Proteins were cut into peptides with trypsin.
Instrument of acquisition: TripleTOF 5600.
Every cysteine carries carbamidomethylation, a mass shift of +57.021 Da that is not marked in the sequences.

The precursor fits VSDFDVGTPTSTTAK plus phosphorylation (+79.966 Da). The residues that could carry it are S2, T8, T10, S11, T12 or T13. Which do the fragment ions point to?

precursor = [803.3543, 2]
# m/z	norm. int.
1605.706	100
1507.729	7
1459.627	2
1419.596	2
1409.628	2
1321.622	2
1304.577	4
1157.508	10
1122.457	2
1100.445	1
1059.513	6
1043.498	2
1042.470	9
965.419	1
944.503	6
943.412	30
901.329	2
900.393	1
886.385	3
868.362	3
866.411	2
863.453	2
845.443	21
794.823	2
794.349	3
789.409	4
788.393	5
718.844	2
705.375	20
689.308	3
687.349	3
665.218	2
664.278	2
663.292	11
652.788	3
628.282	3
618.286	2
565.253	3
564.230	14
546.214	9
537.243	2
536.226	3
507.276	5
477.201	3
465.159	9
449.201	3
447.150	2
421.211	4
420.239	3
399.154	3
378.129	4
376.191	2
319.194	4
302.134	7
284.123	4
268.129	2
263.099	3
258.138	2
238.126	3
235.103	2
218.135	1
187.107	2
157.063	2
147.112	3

The answer is T8, corresponding to VSDFDVGT(+79.97)PTSTTAK. Putting the modification on T8 matches y7 at 705.375 and b8 at 901.329; putting it on T10 does not. Ion(s) y5 at 507.276, y7 at 705.375 and b8 at 901.329: match for T8, no match for S11. y4 at 420.239, y5 at 507.276 and y7 at 705.375: consistent with T8, not with T12.

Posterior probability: 99%
Interpreted peaks: y1 147.112 | b2 187.107 | DF internal 263.099 | b3-H2O 284.123 | b3 302.134 | y3 319.194 | DFD internal 378.129 | y4 420.239 | b4 449.201 | SDFD internal 465.159 | y5 507.276 | b5-H2O 546.214 | b5 564.230 | y12^2 652.788 | b6 663.292 | y7 705.375 | p-H2O^2 794.349 | y9-H3PO4 845.443 | y8 886.385 | b9-H3PO4 900.393 | b8 901.329 | y9 943.412 | y10-H3PO4 944.503 | y10 1042.470 | y11-H3PO4 1059.513 | y11 1157.508 | y12 1304.577 | y13-H3PO4 1321.622 | y13 1419.596 | p 1605.706